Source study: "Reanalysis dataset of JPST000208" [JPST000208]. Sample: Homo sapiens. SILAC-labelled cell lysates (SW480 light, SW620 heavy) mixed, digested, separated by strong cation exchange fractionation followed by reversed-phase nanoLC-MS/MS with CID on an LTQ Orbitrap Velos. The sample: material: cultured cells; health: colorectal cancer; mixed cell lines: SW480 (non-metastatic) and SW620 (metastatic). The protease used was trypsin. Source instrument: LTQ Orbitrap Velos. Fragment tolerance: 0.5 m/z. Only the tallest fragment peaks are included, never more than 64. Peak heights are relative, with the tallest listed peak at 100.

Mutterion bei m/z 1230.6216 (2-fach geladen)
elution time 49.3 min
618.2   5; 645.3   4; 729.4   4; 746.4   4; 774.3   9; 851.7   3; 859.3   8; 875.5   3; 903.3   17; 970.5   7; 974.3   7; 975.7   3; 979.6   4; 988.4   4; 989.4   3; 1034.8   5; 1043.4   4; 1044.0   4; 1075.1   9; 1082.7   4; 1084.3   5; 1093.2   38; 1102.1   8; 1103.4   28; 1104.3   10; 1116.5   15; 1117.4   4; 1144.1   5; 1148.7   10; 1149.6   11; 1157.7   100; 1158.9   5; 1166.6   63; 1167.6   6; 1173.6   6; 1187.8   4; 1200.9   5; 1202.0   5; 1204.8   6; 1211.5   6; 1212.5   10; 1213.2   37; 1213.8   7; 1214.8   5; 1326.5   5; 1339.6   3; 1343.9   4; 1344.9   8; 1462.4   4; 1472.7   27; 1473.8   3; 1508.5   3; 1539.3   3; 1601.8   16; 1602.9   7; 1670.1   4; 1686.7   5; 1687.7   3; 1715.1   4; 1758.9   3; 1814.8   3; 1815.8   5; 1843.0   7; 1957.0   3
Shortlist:
#1 VREMEEEAEKLKELQNEVEK (almost certain, 99%)
PTMs: none; Molecular formula: C103H174N28O39S; Calculated mass: 2459.2214 Da; Error: +3.0 ppm; Intensity explained: 55%; Backbone bonds with an ion: 12 of 19; Precursor neutral mass: 2459.229 Da; Order not fixed by the main ion series: V1-E5, K10-L11, L14-Q15, E17-V18
Ions assigned: 1157.7 = b19^2, 1093.2 = b18^2, 1103.4 = b9, 1472.7 = b12, 903.3 = b7, 1601.8 = b13, 1116.5 = y9, 1148.7 = b19-H2O^2, 1104.3 = b9 iso1, 774.3 = b6, 859.3 = y7, 1602.9 = b13 iso1, 1843.0 = b15, 974.3 = b8, 1211.5 = y10-H2O, 1326.5 = b11-H2O, 1815.8 = y15, 618.2 = y5, 988.4 = y8, 645.3 = b5, 1117.4 = y9 iso1, 989.4 = y8 iso1, 1473.8 = b12 iso1, 1957.0 = b16, 875.5 = a7